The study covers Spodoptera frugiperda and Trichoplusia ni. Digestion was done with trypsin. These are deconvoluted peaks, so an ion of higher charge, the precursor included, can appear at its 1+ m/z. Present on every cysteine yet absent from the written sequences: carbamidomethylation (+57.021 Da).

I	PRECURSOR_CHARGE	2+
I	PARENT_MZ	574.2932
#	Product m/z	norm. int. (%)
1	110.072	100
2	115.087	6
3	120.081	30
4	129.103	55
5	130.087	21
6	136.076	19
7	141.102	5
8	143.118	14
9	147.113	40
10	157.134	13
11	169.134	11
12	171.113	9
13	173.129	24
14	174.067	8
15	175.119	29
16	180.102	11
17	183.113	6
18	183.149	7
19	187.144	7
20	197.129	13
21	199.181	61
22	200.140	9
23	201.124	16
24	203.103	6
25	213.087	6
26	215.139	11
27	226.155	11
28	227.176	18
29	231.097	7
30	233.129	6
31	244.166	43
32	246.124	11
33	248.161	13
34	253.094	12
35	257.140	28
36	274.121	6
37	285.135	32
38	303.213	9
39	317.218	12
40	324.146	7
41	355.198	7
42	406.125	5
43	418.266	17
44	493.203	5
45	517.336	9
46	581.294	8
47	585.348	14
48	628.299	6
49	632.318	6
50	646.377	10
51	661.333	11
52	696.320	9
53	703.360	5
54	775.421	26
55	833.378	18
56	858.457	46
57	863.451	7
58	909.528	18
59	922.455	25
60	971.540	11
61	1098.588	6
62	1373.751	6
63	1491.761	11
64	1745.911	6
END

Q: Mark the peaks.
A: 147.113 is y1, 244.166 is y2, 863.451 is y7, 285.135 is b2, 129.103 is y1-H2O, 130.087 is y1-NH3, 226.155 is y2-H2O, 355.198 is y3-H2O, 257.140 is a2, 110.072 is immonium H, 120.081 is immonium F

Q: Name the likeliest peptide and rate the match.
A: HFTIEFEPK
Probability correct: 99%

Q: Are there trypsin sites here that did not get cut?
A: Count: 0.

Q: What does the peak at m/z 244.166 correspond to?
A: The signal at m/z 244.166 corresponds to y2, namely the last 2 residues (PK), charge 1+.

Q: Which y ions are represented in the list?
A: y1, y2 and y7.